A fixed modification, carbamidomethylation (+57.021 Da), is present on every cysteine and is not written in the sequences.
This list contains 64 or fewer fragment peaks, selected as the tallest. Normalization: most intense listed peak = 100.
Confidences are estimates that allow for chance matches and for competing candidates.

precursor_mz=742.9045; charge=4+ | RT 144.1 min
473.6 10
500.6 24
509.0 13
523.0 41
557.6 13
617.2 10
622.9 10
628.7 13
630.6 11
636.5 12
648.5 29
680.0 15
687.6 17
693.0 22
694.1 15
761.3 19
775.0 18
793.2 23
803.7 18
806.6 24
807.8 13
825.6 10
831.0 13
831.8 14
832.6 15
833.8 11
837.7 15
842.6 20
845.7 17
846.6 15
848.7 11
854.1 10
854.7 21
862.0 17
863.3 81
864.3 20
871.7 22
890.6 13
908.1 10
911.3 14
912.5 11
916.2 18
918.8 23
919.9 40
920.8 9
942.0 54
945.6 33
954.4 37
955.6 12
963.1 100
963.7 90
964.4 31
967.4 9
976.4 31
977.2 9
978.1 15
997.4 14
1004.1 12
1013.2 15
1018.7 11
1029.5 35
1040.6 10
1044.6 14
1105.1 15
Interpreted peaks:
ion	m/z
y6	648.5
y8 +EL	890.6
y9 +Q	1018.7
y15^2	863.3
y16^2 +L	919.9
y17^2 +S	963.1
b8	945.6
b9 +V	1044.6
b9^2	523.0
b11^2 +SL	622.9
b12^2 +N	680.0
b14^2 +IL	793.2
b17^2 +HTQ	976.4
Top hit: SKDKEEDLVSLNILHTQQELSTVLTK
How sure: 0.99
Modifications: none
Elemental formula: C128H218N34O46
Explained intensity: 32%
Backbone bonds with an ion: 9 of 25
From protein: Reticulon (RTN4, F1N405)
Protein positions: 334-359
Order not fixed by the main ion series: S1-L8, H15-Q17, E19-L20, S21-K26

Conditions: The sample originates from Bos taurus. Experimental condition: material: brain cortex; health: healthy; treatment: adult (7-12 years). Enzymatic digestion was performed using trypsin. The instrument was LTQ Orbitrap, and the fragmentation method was CID. The fragment scans are low resolution (about ±0.5 m/z).